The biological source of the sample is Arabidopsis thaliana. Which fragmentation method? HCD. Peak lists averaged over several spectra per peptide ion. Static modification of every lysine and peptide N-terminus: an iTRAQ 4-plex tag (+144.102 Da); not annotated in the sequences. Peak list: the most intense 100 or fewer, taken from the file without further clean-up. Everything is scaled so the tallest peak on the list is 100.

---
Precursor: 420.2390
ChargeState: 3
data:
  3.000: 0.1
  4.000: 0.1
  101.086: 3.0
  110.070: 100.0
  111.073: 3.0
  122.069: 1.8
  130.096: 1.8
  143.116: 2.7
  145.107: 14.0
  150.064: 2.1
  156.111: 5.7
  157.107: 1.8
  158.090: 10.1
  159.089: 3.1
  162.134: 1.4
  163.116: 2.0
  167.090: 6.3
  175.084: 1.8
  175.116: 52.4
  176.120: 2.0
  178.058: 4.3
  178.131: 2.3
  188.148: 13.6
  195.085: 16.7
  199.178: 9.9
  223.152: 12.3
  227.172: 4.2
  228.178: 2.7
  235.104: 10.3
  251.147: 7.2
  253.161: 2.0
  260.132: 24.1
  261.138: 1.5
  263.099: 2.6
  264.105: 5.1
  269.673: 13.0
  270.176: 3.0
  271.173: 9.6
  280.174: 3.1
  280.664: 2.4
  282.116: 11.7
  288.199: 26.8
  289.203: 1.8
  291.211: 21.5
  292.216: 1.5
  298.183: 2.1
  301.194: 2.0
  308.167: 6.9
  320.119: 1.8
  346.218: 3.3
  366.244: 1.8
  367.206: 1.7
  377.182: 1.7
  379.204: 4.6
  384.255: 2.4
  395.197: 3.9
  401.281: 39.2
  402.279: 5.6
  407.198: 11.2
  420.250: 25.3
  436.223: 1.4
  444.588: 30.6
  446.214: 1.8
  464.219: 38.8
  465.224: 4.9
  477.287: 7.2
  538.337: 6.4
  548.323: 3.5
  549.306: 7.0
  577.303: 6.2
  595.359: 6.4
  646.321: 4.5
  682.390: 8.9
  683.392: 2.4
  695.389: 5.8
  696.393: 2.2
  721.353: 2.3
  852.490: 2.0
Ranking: {"DFGLSGHILR": "secure"}
PTMs: only the fixed ones | Chemical formula: C54[13C]3H91N16[15N]O15 | Theoretical neutral mass: 1257.6952 Da | Share of listed intensity explained: 74% | Order not shown by the fragments: none
Fragment assignments: 110.07: imm(H); 175.12: y1+; 401.28: y3+; 464.22: b3+; 288.20: y2+; 260.13: b1+; 195.09: int GH; 145.11: tag ion; 269.67: y4++; 223.15: int HI-CO; 282.12: int SGH; 407.20: b2+; 158.09: y1-NH3+; 199.18: int IL-CO; 271.17: y2-NH3+; 682.39: y6+; 251.15: int HI; 549.31: a4+; 308.17: int GHI; 595.36: y5+; 538.34: y4+; 167.09: int GH-CO; 577.30: b4+; 402.28: y3+ iso1; 264.11: int SGH-H2O; 465.22: b3+ iso1; 379.20: a2+; 646.32: b5-H2O+; 227.17: int IL; 395.20: int LSGH; 111.07: imm(H) iso1; 270.18: y4++ iso1; 384.26: y3-NH3+; 683.39: y6+ iso1; 721.35: b6+; 298.18: y5++; 176.12: y1+ iso1; 852.49: y8+; 157.11: y1-H2O+; 446.21: b3-H2O+; 289.20: y2+ iso1; 261.14: b1+ iso1; 436.22: a3+